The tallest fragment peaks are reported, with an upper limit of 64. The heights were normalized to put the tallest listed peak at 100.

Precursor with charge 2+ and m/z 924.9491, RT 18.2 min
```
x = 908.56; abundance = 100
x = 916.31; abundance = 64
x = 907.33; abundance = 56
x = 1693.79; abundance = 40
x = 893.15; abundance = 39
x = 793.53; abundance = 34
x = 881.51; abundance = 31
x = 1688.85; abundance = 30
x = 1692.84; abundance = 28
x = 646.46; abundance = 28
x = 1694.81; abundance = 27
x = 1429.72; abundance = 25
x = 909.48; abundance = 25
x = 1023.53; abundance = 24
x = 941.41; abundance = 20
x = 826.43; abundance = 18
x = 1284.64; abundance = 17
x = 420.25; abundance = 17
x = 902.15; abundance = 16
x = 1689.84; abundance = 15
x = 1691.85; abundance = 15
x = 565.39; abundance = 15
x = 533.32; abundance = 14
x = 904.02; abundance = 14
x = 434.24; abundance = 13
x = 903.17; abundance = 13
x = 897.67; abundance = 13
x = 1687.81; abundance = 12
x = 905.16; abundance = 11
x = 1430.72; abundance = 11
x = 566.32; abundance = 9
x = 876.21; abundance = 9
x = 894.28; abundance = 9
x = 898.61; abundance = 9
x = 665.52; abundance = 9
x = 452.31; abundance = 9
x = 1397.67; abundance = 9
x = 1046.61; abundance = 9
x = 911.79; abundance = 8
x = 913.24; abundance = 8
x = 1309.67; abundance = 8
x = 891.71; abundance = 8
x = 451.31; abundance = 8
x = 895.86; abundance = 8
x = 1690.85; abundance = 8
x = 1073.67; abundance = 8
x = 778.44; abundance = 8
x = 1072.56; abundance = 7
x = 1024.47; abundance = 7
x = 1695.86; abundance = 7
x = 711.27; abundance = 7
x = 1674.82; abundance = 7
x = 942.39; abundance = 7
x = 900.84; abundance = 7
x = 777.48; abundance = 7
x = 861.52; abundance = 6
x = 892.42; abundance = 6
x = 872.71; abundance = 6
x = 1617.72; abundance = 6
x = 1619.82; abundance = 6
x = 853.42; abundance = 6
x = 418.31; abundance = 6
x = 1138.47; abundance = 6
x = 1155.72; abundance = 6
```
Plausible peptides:
  [TMTpro]-DYQDDTLELYNR 99%
Formula: C74[13C]7H122N18[15N]2O29; Theoretical neutral mass: 1847.8862 Da; Cleavages seen: 8 of 11; Protein: YLP motif-containing protein 1 (YLPM1, P49750); Taxon: Homo sapiens; Neutral mass: 1847.884 Da; Stretches of unproven order: Y2-Q3, T6-L7, Y10-N11
What each peak is: 420.25 = b1 | 434.24 = y3-H2O | 452.31 = y3 | 565.39 = y4 | 711.27 = b3 | 826.43 = b4 | 908.56 = y7 | 909.48 = y7 isotope | 916.31 = prec-H2O 2+ | 941.41 = b5 | 942.39 = b5 isotope | 1023.53 = y8 | 1155.72 = b7 | 1284.64 = b8 | 1397.67 = b9 | 1429.72 = y11 | 1430.72 = y11 isotope | 1674.82 = b11

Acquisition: The sample under study is from Homo sapiens. The sample: strain: HEK293T; material: cultured cells; extract: AHA-labelled newly synthesized proteins, streptavidin enrichment. Proteolysis was carried out with trypsin. MS instrument: Orbitrap Fusion Lumos | fragmentation: CID. Fragment m/z values are accurate only to about 0.5.